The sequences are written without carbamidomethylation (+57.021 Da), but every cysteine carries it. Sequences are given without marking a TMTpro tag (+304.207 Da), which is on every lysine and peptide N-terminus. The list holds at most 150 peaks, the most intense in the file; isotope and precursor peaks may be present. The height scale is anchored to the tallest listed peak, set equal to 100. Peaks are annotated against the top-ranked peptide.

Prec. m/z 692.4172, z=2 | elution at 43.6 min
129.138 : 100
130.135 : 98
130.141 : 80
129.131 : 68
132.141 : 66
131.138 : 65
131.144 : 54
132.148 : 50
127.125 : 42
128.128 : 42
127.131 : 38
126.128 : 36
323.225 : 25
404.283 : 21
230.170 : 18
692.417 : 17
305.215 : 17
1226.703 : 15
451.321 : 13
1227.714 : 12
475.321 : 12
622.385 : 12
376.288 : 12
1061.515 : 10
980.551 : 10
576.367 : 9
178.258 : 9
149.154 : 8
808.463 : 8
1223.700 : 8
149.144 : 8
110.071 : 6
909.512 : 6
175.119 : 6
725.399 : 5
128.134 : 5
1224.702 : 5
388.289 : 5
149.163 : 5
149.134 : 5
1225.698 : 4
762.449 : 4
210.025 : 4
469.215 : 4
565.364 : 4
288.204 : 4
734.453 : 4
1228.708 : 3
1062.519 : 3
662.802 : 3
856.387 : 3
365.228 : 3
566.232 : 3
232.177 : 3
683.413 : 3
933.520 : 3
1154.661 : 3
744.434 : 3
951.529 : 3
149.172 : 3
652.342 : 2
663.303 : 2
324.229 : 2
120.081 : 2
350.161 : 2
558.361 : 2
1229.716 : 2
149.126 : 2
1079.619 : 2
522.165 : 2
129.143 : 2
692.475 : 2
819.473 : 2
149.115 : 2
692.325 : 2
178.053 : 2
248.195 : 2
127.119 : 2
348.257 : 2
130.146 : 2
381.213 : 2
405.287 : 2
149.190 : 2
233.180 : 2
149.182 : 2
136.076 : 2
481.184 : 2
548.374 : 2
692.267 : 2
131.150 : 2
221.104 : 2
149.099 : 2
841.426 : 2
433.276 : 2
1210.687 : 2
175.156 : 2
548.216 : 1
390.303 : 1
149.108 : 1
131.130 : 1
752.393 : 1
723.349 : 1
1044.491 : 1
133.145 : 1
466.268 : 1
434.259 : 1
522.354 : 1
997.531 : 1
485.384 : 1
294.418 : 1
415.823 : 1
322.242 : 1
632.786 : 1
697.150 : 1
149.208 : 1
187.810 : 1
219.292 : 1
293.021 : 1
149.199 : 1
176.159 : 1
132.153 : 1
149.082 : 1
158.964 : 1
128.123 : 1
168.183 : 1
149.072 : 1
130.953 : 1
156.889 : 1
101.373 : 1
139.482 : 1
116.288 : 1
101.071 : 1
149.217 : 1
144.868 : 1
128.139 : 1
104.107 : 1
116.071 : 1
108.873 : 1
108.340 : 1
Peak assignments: y1 +K (451.321), y2 +N (565.364), y3 +G (622.385), y4 +W (808.463), y5 +T (909.512), y6 +A (980.551), b1 +V (404.283), b2 +A (475.321), b3 +T (576.367), b4 +W (762.449), b5 +G (819.473), b6 +N (933.520), b3-H2O (558.361), b4-H2O (744.434), a1 (376.288), a3 (548.374), a4 (734.453), prec-H2O^2 (683.413), prec^2 (692.417), whole tag (305.215), tag reporter (126.128), tag reporter (127.119), tag reporter (127.125), tag reporter (127.131), tag reporter (128.123), tag reporter (128.128), tag reporter (128.134), tag reporter (128.139), tag reporter (129.131), tag reporter (129.138), tag reporter (129.143), tag reporter (130.135), tag reporter (130.141), tag reporter (130.146), tag reporter (131.138), tag reporter (131.144), tag reporter (131.150), tag reporter (132.141), tag reporter (132.148), tag reporter (132.153), tag reporter (133.145), b1 M+1 (405.287)
Sequences that fit: {"VATWGNK": 0.99}
Modified residues: only the fixed ones
Calculated mass: 1382.8167 Da
Matched intensity: 76%
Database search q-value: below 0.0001
Precursor neutral mass: 1382.820 Da

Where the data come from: Species: Mus musculus. Conditions of this sample: material: heart. Proteolytic enzyme: trypsin. MS instrument: Orbitrap Fusion Lumos | fragmentation: HCD.